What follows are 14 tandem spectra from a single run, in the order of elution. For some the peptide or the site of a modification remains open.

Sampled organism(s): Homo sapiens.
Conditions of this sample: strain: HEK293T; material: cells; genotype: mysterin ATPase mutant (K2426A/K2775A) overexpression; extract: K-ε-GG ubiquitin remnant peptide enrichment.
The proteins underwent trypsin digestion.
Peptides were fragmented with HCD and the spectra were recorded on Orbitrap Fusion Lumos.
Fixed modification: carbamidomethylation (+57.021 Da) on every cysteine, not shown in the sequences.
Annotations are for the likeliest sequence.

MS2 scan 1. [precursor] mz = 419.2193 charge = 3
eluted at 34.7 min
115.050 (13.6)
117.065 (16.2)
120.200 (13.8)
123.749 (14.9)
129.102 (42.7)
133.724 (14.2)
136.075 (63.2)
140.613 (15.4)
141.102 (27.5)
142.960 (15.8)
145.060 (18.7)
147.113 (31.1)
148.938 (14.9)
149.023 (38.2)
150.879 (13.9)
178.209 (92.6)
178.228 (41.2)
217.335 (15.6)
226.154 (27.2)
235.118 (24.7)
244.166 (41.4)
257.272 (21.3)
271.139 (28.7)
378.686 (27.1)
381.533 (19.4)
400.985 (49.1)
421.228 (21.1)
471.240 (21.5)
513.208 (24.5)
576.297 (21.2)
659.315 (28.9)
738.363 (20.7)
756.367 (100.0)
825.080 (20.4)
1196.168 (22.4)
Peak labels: 147.113 = y1 +K, 244.166 = y2 +P, 659.315 = y5 +HDY, 756.367 = y6 +P, 378.686 = y6++, 145.060 = b2 +GS, 129.102 = y1-H2O, 226.154 = y2-H2O, 738.363 = y6-H2O, 117.065 = a2, 513.208 = internal-PHDY, 136.075 = immonium Y
Sequences that fit:
#1 GSLK[GG]PHDYPK (99%)
Elemental formula: C56H86N16O17; Monoisotopic mass: 1254.6357 Da; Error: +0.3 ppm; Bonds covered: 5 of 9; From protein: Phytanoyl-CoA dioxygenase, peroxisomal (PHYH, O14832); Location: 215-224

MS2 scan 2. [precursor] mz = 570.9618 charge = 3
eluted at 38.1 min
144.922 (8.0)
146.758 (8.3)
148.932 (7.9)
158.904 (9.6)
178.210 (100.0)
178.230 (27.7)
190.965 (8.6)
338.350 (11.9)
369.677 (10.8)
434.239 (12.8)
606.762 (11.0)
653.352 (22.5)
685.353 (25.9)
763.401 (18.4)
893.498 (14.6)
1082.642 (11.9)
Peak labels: 685.353 = y12++, 763.401 = y14++ +GV, 653.352 = y12-CH4SO++
Sequences that fit:
#1 GGAGVGSM[Oxidation]TKIYGGRQR (60%)

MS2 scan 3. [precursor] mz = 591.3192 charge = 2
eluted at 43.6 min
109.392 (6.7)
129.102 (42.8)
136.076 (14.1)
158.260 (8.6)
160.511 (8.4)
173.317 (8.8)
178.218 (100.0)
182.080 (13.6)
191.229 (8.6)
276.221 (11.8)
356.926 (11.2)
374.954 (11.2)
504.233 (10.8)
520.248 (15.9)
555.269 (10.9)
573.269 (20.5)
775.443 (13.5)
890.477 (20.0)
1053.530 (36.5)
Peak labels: 775.443 = y5, 890.477 = y6 +D, 1053.530 = y7 +Y, 129.102 = y1-H2O, 136.076 = immonium Y
Sequences that fit:
#1 KYDLSK[GG]WK (70%)
#2 KYDLSKWK[GG] (15%)
From protein: Unconventional myosin-VI (MYO6, Q9UM54); Location: 1083-1090

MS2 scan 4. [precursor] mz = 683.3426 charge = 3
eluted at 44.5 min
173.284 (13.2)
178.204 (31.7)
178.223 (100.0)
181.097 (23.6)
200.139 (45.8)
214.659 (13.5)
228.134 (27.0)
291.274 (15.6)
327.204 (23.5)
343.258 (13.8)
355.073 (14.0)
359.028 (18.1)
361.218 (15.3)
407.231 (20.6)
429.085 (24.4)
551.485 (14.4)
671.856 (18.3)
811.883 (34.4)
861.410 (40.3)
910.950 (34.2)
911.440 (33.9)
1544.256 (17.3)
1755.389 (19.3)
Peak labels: 407.231 = y3 +PYK, 811.883 = y12++, 861.410 = y13++ +V, 910.950 = y14++ +V, 228.134 = b2 +NL, 327.204 = b3 +V, 200.139 = a2
Sequences that fit:
#1 NLVVK[GG]ENCSPKEEPYK (70%)
#2 NLVVKENCSPK[GG]EEPYK (20%)
From protein: Sodium/myo-inositol cotransporter (SLC5A3, P53794); Location: 551-566

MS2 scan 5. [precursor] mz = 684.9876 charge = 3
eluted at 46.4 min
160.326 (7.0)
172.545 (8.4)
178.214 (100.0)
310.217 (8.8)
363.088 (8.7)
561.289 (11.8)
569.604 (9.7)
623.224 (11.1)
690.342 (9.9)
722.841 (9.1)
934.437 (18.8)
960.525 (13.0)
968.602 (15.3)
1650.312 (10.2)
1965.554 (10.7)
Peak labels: 561.289 = y4, 690.342 = y5 +E, 934.437 = y15++
Sequences that fit:
#1 GQTCVVHYTGM[Oxidation]LEDGK[GG]K (55%)
#2 GQTCVVHYTGM[Oxidation]LEDGKK[GG] (5%)

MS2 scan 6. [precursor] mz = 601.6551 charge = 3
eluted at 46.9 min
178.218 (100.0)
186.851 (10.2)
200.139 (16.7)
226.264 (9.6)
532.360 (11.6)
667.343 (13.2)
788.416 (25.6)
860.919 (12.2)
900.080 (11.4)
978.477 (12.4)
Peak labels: 978.477 = y8, 667.343 = y11++ +LLE, 788.416 = y12++ +K[GG], 200.139 = a2
Sequences that fit:
#1 NIK[GG]LLETTEEDKQK (60%)

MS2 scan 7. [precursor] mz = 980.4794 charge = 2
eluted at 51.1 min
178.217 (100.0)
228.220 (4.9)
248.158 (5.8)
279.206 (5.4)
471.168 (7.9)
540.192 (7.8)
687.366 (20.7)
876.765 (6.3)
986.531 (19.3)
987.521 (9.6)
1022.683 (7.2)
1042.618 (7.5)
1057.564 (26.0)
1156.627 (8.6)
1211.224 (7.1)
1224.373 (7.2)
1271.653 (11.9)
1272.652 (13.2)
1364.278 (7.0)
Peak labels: 248.158 = y2 +TK, 687.366 = y6, 986.531 = y8 +GK[GG], 1057.564 = y9 +A, 1156.627 = y10 +V, 1271.653 = y11 +D, 471.168 = b4-H2O, 1272.652 = y11 13C
Sequences that fit:
#1 EEETSIDVAGK[GG]PNEVTK (90%)
Elemental formula: C81H134N22O34; Monoisotopic mass: 1958.9433 Da; Error: +0.5 ppm; Bonds covered: 6 of 16; From protein: Monocarboxylate transporter 1 (SLC16A1, P53985); Location: 463-479

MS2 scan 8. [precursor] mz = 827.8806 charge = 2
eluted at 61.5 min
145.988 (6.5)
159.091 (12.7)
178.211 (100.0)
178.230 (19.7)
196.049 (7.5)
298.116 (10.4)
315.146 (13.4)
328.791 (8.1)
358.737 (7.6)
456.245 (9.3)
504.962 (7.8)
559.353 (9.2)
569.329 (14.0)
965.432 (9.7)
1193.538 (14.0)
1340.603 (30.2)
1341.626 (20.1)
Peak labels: 965.432 = y7, 1193.538 = y9 +DI, 1340.603 = y10 +F, 315.146 = b2 +WQ, 298.116 = b2-NH3, 159.091 = immonium W
Sequences that fit:
#1 WQFDIECDK[GG]TAK (80%)
#2 WQFDIECDKTAK[GG] (10%)
From protein: Mitotic spindle assembly checkpoint protein MAD2A (MAD2L1, Q13257); Location: 100-111

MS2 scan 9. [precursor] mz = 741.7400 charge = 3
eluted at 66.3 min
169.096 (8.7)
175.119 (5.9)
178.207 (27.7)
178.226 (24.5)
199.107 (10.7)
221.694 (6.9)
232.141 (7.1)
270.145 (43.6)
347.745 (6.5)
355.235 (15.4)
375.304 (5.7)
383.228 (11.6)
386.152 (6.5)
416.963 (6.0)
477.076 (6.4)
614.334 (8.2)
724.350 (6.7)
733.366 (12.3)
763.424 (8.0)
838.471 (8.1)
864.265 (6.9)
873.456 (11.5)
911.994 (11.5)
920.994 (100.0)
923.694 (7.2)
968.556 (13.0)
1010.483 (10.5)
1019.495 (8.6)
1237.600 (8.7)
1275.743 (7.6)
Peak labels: 175.119 = y1 +R, 968.556 = y7, 763.424 = y12++, 920.994 = y15++ +PFA, 199.107 = b2 +TP, 270.145 = b3 +A, 383.228 = b4 +I, 911.994 = y15-H2O++, 355.235 = a4, 169.096 = internal-PA
Sequences that fit:
#1 TPAIPFASYGLHHTSLLK[GG]R (90%)
Elemental formula: C102H159N29O27; Monoisotopic mass: 2222.1960 Da; Error: +1.0 ppm; Bonds covered: 6 of 18; From protein: Sphingomyelin phosphodiesterase 4 (SMPD4, Q9NXE4); Location: 260-278

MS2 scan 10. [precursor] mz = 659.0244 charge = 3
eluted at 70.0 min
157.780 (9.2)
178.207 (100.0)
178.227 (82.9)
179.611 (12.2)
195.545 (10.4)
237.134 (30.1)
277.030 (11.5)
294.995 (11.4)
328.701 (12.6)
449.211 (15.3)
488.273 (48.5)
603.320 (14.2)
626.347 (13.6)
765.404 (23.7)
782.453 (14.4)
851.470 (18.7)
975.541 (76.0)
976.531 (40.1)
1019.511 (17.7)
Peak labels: 765.404 = y5, 975.541 = y7 +PL, 488.273 = y7++, 237.134 = b2 +VH, 782.453 = b7, 851.470 = b8-H2O
Sequences that fit:
#1 VHILYVGSMPLK[GG]NSFR (90%)
Elemental formula: C90H143N25O23S; Monoisotopic mass: 1974.0509 Da; Error: +0.2 ppm; Bonds covered: 4 of 15; From protein: Exosome complex component CSL4 (EXOSC1, Q9Y3B2); Location: 85-100

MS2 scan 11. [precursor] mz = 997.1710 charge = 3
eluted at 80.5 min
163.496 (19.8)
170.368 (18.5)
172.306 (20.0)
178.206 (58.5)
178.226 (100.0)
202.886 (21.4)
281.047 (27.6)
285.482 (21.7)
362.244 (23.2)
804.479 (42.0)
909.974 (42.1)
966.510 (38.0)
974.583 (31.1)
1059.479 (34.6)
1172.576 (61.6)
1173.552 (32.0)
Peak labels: 804.479 = y8, 974.583 = y10 +AV, 1059.479 = b9, 1172.576 = b10 +L
Sequences that fit:
#1 K[GG]GEQMNSAVLPEM[Oxidation]ENQVAVSSLSAVIK (60%)

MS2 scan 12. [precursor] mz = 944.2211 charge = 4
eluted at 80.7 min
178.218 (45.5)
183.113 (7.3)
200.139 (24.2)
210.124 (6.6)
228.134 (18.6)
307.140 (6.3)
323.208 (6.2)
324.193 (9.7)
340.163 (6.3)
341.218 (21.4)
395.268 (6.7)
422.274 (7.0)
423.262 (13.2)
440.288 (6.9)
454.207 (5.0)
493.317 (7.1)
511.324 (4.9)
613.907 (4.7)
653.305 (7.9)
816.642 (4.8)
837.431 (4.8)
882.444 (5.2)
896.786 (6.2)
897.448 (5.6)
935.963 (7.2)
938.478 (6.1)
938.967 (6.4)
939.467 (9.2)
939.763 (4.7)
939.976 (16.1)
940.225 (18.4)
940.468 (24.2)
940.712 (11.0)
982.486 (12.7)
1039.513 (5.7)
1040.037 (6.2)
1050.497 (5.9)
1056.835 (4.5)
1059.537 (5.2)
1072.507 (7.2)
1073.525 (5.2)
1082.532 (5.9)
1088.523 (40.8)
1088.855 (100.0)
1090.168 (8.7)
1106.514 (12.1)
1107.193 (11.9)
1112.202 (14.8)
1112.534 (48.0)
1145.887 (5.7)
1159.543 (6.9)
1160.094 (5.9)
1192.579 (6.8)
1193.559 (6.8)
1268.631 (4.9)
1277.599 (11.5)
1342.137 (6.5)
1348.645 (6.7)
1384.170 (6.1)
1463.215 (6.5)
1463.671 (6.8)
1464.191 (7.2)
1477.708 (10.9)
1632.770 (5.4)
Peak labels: 307.140 = y2 +CK, 454.207 = y3 +F, 653.305 = y5 +AQ, 837.431 = y7 +AL, 938.478 = y8 +T, 1277.599 = y11 +SDH, 1477.708 = y13 +SI, 938.967 = y17++, 982.486 = y18++ +S, 1160.094 = y20++ +K[GG]I, 1088.523 = y30+++, 1112.202 = y31+++ +A, 228.134 = b2 +QV, 341.218 = b3 +L, 440.288 = b4 +V, 511.324 = b5 +A, 210.124 = b2-H2O, 323.208 = b3-H2O, 324.193 = b3-NH3, 422.274 = b4-H2O, 423.262 = b4-NH3, 493.317 = b5-H2O, 897.448 = b17-NH3++, 940.468 = b18-H2O++, 200.139 = a2, 939.976 = prec-NH3++++, 340.163 = internal-APGN, 939.467 = y17++ 13C, 940.225 = prec-NH3++++ 13C, 1088.855 = y30+++ 13C, 1112.534 = y31+++ 13C
Sequences that fit:
#1 QVLVAPGNAGTACSEK[GG]ISNTAISISDHTALAQFCK (90%)
Elemental formula: C159H261N47O55S2; Monoisotopic mass: 3772.8513 Da; Error: +1.1 ppm; Bonds covered: 14 of 34; From protein: Trifunctional purine biosynthetic protein adenosine-3 (GART, P22102); Location: 29-63

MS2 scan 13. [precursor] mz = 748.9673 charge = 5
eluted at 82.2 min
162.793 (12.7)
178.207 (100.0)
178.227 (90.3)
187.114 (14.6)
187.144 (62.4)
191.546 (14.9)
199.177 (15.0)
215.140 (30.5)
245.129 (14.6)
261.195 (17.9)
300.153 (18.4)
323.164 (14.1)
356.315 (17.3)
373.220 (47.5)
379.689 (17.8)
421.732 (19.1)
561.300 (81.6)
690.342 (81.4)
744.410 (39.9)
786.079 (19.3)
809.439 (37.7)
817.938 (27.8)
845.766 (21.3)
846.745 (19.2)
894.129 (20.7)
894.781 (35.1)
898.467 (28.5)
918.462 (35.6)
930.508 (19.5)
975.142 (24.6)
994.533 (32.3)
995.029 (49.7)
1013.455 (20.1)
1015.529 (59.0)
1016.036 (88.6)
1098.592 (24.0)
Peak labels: 373.220 = y3 +PTR, 187.114 = y3++, 561.300 = y5 +ST, 690.342 = y6 +E, 744.410 = b13++, 994.533 = b16++ +EK[GG]E, 199.177 = a2, 995.029 = b16++ 13C
Sequences that fit:
#1 LLRPSLAELHDELEK[GG]EPFEDGFANGEESTPTR (60%)

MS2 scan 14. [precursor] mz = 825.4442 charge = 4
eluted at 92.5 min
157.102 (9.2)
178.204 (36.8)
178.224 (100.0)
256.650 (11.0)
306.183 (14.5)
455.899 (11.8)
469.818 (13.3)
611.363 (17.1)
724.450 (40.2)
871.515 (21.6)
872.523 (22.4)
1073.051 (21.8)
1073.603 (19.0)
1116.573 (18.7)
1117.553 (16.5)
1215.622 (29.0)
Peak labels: 1073.051 = y17++, 1116.573 = y18++ +S, 256.650 = b4++, 611.363 = b5 +V, 306.183 = b5++, 724.450 = b6 +I, 871.515 = b7 +F, 872.523 = b7 13C
Sequences that fit:
#1 RLNQVIFPVSYNDK[GG]FYKDVLEVGELAK (20%)
#2 RLNQVIFPVSYNDKFYK[GG]DVLEVGELAK (20%)
#3 RLNQVIFPVSYNDKFYKDVLEVGELAK[GG] (15%)